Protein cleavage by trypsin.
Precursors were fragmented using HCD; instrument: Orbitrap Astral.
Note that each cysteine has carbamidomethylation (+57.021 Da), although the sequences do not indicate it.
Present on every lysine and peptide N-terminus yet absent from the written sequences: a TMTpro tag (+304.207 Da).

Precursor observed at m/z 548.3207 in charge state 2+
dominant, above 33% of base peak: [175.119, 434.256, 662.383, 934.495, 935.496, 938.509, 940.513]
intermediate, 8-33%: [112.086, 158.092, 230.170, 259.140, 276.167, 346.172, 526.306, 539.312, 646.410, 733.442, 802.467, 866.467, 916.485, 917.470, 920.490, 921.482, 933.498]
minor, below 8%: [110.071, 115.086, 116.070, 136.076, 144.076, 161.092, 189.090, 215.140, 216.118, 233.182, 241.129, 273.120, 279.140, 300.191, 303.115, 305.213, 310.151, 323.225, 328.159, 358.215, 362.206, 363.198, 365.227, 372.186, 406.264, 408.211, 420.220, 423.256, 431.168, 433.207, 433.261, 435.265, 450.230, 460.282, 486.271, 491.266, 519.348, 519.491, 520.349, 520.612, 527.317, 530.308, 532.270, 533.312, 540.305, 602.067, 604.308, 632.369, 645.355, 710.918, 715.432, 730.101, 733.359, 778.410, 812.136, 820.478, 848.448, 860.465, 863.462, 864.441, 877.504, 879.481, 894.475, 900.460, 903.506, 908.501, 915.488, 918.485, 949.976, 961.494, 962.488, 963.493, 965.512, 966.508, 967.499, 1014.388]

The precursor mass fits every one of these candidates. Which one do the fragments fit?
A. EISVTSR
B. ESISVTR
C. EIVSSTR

Candidate C, EIVSSTR.

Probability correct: 95%
Fragment annotation: imm. R-NH3 at 112.086, y1-NH3+ at 158.092, y1+ at 175.119, y2-NH3+ at 259.140, y2+ at 276.167, IVS internal at 300.191, intact tag at 305.213, y3-NH3+ at 346.172, y3+ at 363.198, a1+ at 406.264, y4-NH3+ at 433.207, b1+ at 434.256, y4+ at 450.230, a2+ at 519.348, y5-NH3+ at 532.270, prec-H2O++ at 539.312, y6-NH3+ at 645.355, b3+ at 646.410, y6+ at 662.383, b4-H2O+ at 715.432, b4+ at 733.442, b5-H2O+ at 802.467, b5+ at 820.478, b6-H2O+ at 903.506